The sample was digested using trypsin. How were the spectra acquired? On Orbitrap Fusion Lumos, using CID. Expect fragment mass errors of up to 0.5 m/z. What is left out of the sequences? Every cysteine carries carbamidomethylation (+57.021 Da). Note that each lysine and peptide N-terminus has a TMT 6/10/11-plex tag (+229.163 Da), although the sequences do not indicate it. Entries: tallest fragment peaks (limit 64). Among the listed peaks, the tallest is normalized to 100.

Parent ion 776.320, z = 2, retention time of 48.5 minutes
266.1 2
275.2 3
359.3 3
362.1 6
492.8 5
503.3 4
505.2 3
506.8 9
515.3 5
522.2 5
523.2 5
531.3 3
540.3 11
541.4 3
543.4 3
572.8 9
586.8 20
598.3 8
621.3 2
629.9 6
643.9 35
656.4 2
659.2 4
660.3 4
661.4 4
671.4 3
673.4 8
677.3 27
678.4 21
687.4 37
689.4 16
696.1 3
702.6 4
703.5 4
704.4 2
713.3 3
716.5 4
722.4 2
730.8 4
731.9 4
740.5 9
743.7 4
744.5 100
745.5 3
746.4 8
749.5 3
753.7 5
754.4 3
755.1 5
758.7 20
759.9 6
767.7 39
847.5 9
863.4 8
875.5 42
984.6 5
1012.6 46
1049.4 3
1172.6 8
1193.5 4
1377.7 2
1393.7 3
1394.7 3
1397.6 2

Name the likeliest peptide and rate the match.
EGSWWHCNSC, almost certain, 99%

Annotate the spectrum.
y(2)+ at 266.1, b(1)+ at 359.3, y(3)-H2O+ at 362.1, b(3)+ at 503.3, b(6)++ at 506.8, y(4)-H2O+ at 522.2, y(4)+ at 540.3, y(4)+ isotope at 541.4, b(7)++ at 586.8, b(8)++ at 643.9, y(5)-H2O+ at 659.2, y(5)-NH3+ at 660.3, a(4)+ at 661.4, b(4)-H2O+ at 671.4, y(5)+ at 677.3, b(9)++ at 687.4, b(4)+ at 689.4, p-H2O++ at 767.7, a(5)+ at 847.5, y(6)+ at 863.4, b(5)+ at 875.5, a(6)+ at 984.6, b(6)+ at 1012.6, y(7)+ at 1049.4, b(7)+ at 1172.6, y(9)+ at 1193.5

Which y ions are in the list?
y2, y4, y5, y6, y7 and y9.